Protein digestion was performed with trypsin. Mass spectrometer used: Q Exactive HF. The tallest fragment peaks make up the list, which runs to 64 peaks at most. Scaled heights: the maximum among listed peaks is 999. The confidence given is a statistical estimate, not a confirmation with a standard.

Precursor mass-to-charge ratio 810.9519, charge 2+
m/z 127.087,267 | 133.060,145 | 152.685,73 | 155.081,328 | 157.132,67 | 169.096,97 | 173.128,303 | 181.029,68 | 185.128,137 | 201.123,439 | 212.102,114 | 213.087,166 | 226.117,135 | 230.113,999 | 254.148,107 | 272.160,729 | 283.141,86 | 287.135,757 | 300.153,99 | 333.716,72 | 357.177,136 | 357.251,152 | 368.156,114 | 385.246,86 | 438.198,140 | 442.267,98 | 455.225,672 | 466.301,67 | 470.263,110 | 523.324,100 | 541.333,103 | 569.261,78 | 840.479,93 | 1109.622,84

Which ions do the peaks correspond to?
y1 +N = 133.060 | y2 +P = 230.113 | y3 +G = 287.135 | y5 +PA = 455.225 | y6 +N = 569.261 | b2 +SL = 201.123 | b3 +A = 272.160 | b4 +I = 385.246 | b6 +VG = 541.333 | b9 +LDA = 840.479 | y2-H2O = 212.102 | y2-NH3 = 213.087 | y5-NH3 = 438.198 | b3-H2O = 254.148 | b5-H2O = 466.301 | b6-H2O = 523.324 | a2 = 173.128 | a4 = 357.251 | internal-GP-CO = 127.087 | internal-GP = 155.081 | internal-LA-CO = 157.132 | internal-PA = 169.096 | internal-LA = 185.128 | internal-PAG = 226.117 | internal-NPA = 283.141 | internal-LDA = 300.153 | internal-GLDA = 357.177

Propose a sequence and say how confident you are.
SLAIVGLDAIVNPAGPN, 99%

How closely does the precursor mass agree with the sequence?
The expected m/z is 810.9514, making the error +0.6 ppm.

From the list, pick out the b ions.
b2, b3, b4, b6 and b9.

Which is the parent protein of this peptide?
Probable beta-glucosidase L (bglL, A1DCV5, Neosartorya fischeri), residues 373 to 389 (other genes whose proteins hold it: 6).